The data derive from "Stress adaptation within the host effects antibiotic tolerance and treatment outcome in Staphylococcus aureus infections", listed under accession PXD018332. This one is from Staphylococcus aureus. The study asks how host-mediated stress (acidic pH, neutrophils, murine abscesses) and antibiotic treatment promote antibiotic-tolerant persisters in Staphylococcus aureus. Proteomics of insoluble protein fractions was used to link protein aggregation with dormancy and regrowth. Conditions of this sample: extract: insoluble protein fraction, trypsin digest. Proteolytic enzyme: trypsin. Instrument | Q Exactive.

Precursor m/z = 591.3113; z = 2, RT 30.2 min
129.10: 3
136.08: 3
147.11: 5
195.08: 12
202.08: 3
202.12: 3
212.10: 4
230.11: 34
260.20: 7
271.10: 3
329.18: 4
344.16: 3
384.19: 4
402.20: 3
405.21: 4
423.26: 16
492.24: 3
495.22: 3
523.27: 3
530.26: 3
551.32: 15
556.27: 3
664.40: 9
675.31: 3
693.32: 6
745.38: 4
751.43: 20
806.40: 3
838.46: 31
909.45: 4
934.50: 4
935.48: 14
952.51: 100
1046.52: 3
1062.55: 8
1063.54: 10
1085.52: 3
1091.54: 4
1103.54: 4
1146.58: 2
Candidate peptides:
- TQNSSIQYLK (99%)
Modified residues: none | Formula: C51H84N14O18 | Calculated mass: 1180.6088 Da | Precursor mass error: -0.6 ppm | Bond coverage: 8 of 9 | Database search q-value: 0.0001 | From protein: DegV domain-containing protein SAV1425 (SAV1425, P67370) | Protein's organism: Staphylococcus aureus
Fragment matches: 147.11 y1 +K | 260.20 y2 +L | 423.26 y3 +Y | 551.32 y4 +Q | 664.40 y5 +I | 751.43 y6 +S | 838.46 y7 +S | 952.51 y8 +N | 230.11 b2 +TQ | 344.16 b3 +N | 129.10 y1-H2O | 934.50 y8-H2O | 935.48 y8-NH3 | 1062.55 y9-H2O | 1063.54 y9-NH3 | 212.10 b2-H2O | 202.12 a2 | 202.08 int. NS | 329.18 int. SIQ | 402.20 int. NSSI | 405.21 int. IQY | 492.24 int. SIQY | 136.08 Y immonium